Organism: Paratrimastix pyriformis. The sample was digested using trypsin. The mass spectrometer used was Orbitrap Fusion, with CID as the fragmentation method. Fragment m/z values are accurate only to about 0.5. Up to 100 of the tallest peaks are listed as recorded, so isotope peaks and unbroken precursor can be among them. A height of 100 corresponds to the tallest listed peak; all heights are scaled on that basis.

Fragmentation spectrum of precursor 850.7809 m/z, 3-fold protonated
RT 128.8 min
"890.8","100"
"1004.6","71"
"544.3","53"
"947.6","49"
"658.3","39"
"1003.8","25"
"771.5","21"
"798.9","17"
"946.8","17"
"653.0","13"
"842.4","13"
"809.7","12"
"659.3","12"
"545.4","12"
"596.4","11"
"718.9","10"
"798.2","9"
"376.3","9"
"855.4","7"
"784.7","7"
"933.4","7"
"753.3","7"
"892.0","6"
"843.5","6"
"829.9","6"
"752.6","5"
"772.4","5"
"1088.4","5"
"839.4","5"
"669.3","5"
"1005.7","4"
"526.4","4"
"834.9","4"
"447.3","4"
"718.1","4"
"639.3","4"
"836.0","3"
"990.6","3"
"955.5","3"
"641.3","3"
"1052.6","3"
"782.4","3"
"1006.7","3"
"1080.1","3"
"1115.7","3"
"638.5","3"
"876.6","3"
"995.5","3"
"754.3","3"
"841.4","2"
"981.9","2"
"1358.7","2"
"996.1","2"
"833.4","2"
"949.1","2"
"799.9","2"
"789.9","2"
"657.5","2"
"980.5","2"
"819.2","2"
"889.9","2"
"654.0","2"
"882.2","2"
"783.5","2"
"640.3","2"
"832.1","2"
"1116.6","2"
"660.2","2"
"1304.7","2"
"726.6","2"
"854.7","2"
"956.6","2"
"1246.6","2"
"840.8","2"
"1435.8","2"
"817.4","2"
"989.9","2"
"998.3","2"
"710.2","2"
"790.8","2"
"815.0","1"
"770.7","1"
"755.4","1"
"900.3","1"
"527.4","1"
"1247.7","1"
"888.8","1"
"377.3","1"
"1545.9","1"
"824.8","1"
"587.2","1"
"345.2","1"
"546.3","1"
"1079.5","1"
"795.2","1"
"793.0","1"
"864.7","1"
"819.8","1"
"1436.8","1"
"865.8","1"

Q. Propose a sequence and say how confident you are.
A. [TMT6plex]-FYLGHDNDIMC[Carbamidomethyl]LAINPAK[TMT6plex] - 0.99

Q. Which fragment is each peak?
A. y1 = 376.3; y2 = 447.3; y3-H2O = 526.4; y3-H2O iso1 = 527.4; y3 = 544.3; y3 iso1 = 545.4; b8^2 = 596.4; y4-NH3 = 641.3; b9^2 = 653.0; y4 = 658.3; y4 iso1 = 659.3; y5-H2O = 753.3; y5 = 771.5; y5 iso1 = 772.4; b11^2 = 798.9; y6 = 842.4; y6 iso1 = 843.5; b13^2 = 890.8; b14^2 = 946.8; y7 = 955.5; y7 iso1 = 956.6; b15^2 = 1003.8; b16^2 = 1052.6; y8 = 1115.7; y8 iso1 = 1116.6